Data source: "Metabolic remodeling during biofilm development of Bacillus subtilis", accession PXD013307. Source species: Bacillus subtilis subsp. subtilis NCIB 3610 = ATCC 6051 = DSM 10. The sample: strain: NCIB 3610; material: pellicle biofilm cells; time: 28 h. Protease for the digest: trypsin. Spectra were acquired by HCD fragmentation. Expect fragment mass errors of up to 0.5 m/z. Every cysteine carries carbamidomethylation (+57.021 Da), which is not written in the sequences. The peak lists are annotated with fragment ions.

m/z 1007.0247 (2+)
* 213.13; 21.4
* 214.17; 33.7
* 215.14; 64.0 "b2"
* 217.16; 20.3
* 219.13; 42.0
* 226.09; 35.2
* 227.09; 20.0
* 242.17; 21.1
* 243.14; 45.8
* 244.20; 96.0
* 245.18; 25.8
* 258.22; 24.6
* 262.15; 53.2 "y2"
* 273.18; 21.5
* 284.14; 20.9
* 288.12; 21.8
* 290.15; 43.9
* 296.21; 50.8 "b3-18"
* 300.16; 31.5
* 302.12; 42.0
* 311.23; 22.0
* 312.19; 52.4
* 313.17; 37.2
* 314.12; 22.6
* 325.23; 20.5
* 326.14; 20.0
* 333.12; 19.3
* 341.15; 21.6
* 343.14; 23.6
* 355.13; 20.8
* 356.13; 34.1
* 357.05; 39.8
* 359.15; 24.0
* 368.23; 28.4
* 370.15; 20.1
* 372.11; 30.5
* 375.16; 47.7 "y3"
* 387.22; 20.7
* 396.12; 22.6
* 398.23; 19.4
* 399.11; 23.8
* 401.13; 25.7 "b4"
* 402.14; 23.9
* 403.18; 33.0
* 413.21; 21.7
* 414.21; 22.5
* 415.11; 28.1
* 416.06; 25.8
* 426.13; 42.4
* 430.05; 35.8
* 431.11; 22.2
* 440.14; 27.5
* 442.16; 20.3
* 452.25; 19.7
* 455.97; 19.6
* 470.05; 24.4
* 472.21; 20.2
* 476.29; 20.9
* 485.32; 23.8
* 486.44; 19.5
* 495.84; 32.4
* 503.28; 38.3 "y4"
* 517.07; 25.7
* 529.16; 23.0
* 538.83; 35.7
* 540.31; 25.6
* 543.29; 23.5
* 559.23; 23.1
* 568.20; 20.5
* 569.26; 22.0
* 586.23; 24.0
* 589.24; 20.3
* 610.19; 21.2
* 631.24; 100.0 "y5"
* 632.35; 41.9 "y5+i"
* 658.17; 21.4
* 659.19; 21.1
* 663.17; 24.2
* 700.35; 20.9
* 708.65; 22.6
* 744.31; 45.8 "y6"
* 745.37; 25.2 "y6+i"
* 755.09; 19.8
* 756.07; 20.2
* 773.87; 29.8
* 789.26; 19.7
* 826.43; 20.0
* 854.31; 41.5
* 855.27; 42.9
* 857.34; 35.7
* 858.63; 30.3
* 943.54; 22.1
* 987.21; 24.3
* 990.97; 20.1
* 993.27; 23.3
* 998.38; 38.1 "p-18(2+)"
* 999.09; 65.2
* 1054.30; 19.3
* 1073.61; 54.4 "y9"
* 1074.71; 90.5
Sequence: LTVSSSMSFSELIQQISR
Posterior probability: 99%
Other candidates: none found
Mods: none | Monoisotopic mass: 2012.0248 Da | Mass error: +5.0 ppm | Explained intensity: 19% | Bonds covered: 8 of 17 | Protein match: Dimodular nonribosomal peptide synthase (dhbF, P45745) | Measured neutral mass: 2012.035 Da